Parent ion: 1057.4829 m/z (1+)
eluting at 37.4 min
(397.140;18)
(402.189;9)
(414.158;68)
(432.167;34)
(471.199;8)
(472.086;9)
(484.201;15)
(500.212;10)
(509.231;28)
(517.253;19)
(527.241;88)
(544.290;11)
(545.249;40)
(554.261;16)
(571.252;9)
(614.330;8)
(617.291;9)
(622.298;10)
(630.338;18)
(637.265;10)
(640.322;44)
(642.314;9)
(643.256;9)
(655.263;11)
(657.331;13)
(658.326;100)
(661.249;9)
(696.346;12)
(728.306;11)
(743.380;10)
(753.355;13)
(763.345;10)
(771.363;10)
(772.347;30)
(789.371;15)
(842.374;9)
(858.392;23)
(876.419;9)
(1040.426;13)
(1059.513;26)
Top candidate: NTESILMSY
Estimated probability: 99%
Mods: none; Precursor mass error: -3.9 ppm; Cleavages seen: 6 of 8; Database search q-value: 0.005; Protein match: WW domain-binding protein 2 (WBP2, Q969T9); Residues whose order the peaks leave open: N1-T2, E3-S4
Identified fragments: 414.158 -> b(4)-18, 432.167 -> b(4), 517.253 -> a(5), 527.241 -> b(5)-18, 545.249 -> b(5), 630.338 -> a(6), 640.322 -> b(6)-18, 658.326 -> b(6), 771.363 -> b(7)-18, 772.347 -> b(7)-17, 789.371 -> b(7), 842.374 -> y(7), 858.392 -> b(8)-18, 876.419 -> b(8), 1040.426 -> prec-17

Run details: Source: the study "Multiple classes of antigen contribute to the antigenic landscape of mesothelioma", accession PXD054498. Sample organism: Homo sapiens. Experimental condition: material: pleural effusion cells; clinical group: epithelioid malignant pleural mesothelioma; extract: HLA class I peptides (W6/32 immunoprecipitation). Protease treatment was omitted before the peptides were measured. Data acquired on Bruker Daltonics timsTOF series.